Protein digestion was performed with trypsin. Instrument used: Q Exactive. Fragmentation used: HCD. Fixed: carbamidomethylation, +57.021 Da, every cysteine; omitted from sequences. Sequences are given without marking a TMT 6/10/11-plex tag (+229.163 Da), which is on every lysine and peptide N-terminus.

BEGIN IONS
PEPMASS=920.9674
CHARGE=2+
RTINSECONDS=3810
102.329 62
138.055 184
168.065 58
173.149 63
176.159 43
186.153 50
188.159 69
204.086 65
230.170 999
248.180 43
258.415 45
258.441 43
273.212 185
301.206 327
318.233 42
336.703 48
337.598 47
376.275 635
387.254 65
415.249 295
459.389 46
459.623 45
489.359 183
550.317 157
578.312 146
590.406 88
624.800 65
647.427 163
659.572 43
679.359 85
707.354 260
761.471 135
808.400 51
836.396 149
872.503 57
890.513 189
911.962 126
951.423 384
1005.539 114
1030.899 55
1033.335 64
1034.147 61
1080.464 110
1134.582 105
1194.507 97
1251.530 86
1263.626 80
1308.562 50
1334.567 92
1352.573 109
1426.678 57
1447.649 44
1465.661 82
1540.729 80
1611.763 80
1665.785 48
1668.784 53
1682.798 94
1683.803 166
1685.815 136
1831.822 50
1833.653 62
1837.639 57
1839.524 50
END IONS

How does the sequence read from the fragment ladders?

For precursor m/z 920.9674 and charge 2+: neutral mass 1839.920 Da.

y series | from C-terminus | start H2O + H+ (19.018):
y1 376.275: +357.257 = K(+229.16)
y2 489.359: +113.084 = L/I
y3 590.406: +101.047 = T
y4 647.427: +57.021 = G
y5 761.471: +114.044 = N
y6 890.513: +129.042 = E
y7 1005.539: +115.026 = D
y8 1134.582: +129.043 = E
y9 1263.626: +129.044 = E
y10 1426.678: +163.052 = Y
y11 1540.729: +114.051 = N
Taking the last y ion from MH+ leaves 300.20 = A with the terminal +229.16

Take a proton (1.007) as the start and read the b series from the N-terminus:
b1 301.206: +300.199 = A with the terminal +229.16
b2 415.249: +114.043 = N
b3 578.312: +163.063 = Y
b4 707.354: +129.042 = E
b5 836.396: +129.042 = E
b6 951.423: +115.027 = D
b7 1080.464: +129.041 = E
b8 1194.507: +114.043 = N
b9 1251.530: +57.023 = G
b10 1352.573: +101.043 = T
b11 1465.661: +113.088 = L/I
How far from the last b ion to MH+ minus water? 357.26 = K(+229.16)

Assigned peptide ANYEEDENGTIK, theoretical mass 1839.926 Da. The ladders do not distinguish L from I.

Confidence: secure
Fragment matches:
m/z 230.170: intact tag
m/z 273.212: a1
m/z 301.206: b1
m/z 376.275: y1
m/z 387.254: a2
m/z 415.249: b2
m/z 489.359: y2
m/z 550.317: a3
m/z 578.312: b3
m/z 590.406: y3
m/z 647.427: y4
m/z 679.359: a4
m/z 707.354: b4
m/z 761.471: y5
m/z 808.400: a5
m/z 836.396: b5
m/z 872.503: y6-18
m/z 890.513: y6
m/z 911.962: prec-18^2
m/z 951.423: b6
m/z 1005.539: y7
m/z 1080.464: b7
m/z 1134.582: y8
m/z 1194.507: b8
m/z 1251.530: b9
m/z 1263.626: y9
m/z 1334.567: b10-18
m/z 1352.573: b10
m/z 1426.678: y10
m/z 1447.649: b11-18
m/z 1465.661: b11
m/z 1540.729: y11